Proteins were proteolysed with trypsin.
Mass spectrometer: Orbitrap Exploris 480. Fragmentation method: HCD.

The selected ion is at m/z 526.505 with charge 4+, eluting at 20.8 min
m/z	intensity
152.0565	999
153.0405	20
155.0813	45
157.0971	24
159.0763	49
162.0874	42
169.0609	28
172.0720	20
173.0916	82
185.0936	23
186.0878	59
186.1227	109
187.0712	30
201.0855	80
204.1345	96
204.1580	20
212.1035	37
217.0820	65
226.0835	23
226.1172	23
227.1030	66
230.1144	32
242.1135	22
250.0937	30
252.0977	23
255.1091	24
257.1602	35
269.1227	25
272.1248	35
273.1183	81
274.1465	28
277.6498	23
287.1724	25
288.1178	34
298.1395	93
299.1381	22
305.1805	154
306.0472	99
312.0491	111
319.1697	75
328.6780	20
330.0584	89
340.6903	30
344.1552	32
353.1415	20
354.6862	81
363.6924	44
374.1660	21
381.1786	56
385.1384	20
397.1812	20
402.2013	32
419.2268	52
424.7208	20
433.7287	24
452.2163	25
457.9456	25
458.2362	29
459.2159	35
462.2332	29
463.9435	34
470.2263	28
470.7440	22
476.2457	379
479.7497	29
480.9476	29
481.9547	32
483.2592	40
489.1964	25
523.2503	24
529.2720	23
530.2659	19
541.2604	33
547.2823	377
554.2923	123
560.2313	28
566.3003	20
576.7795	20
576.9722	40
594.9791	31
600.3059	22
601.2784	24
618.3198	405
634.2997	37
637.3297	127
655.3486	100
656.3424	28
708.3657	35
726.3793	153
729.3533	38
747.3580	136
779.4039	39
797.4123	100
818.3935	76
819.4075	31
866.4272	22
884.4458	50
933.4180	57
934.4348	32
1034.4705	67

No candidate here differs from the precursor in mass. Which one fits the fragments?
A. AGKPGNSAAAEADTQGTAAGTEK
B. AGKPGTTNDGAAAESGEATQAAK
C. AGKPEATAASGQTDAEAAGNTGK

C, which is AGKPEATAASGQTDAEAAGNTGK. b and y ions matched to peaks: 1 for A, 1 for B and 20 for C.

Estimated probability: 0.99
Peak annotations:
155.08,internal AT-H2O
159.08,internal AS
172.07,internal GN
173.09,internal AT
186.09,internal GQ
186.12,y2-H2O
187.07,internal DA
201.09,internal EA
204.13,y2
217.08,internal TD
227.10,internal PE
230.11,y5-NH3++
255.11,internal SGQ-H2O
257.16,b3
272.12,internal AEA
273.12,internal SGQ
274.15,y6++
277.65,b6++
287.17,y3-H2O
288.12,internal TDA
298.14,internal PEA
305.18,y3
319.17,b7-H2O++
344.16,internal ASGQ
354.69,b8-H2O++
363.69,b8++
374.17,internal SGQT
402.20,y4-NH3
419.23,y4
433.73,b10-H2O++
458.24,y5-H2O
459.22,y5-NH3
462.23,b11-H2O++
470.23,internal PEATA
476.25,y5
483.26,b5
529.27,y6-H2O
530.27,y6-NH3
541.26,internal PEATAA
547.28,y6
554.29,b6
576.78,b13-H2O++
600.31,y7-H2O
601.28,y13-H2O++
618.32,y7
634.30,b14-H2O++
637.33,b7-H2O
655.35,b7
708.37,b8-H2O
726.38,b8
729.35,y8-H2O
747.36,y8
779.40,b9-H2O
797.41,b9
818.39,y9
866.43,b10-H2O
884.45,b10
933.42,y10
1034.47,y11